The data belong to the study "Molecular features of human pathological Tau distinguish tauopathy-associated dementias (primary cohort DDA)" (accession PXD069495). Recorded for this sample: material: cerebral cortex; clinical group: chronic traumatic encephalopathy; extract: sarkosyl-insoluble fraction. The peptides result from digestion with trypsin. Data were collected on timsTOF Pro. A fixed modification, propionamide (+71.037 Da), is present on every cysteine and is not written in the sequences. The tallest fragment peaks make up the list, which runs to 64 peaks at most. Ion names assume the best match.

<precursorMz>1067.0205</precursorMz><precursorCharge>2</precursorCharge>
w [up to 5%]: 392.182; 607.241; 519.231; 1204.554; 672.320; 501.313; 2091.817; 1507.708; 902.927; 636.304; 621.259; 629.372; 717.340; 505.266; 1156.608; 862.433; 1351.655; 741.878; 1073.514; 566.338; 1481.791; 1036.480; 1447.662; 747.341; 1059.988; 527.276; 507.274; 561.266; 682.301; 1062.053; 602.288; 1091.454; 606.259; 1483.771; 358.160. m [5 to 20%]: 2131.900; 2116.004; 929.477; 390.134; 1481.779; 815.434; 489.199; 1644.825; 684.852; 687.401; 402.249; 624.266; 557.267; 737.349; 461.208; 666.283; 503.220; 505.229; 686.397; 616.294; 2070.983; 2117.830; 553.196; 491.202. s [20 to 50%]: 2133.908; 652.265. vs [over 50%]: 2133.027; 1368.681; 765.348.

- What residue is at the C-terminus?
  Arginine [R].

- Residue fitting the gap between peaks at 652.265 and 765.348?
  The gap equals 113.083 and corresponds to leucine or isoleucine (L/I), which has a residue mass of 113.084.

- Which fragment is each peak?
  402.249 -> y3+ | 501.313 -> y4+ | 629.372 -> y5+ | 686.397 -> y6+ | 815.434 -> y7+ | 929.477 -> y8+ | 1156.608 -> y10+ | 1368.681 -> y12+ | 684.852 -> y12++ | 1481.779 -> y13+ | 1644.825 -> y14+ | 390.134 -> b3+ | 489.199 -> b4+ | 652.265 -> b5+ | 765.348 -> b6+ | 1091.454 -> b9+ | 1204.554 -> b10+ | 1447.662 -> b12+ | 1351.655 -> y12-NH3+ | 747.341 -> b6-H2O+ | 461.208 -> a4+ | 624.266 -> a5+ | 737.349 -> a6+ | 2133.027 -> p+ | 358.160 -> internal EEV | 392.182 -> internal EVY | 505.266 -> internal EVYL

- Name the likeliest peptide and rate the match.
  {"MEEVYLPDNINEGQVQVR": "99%"}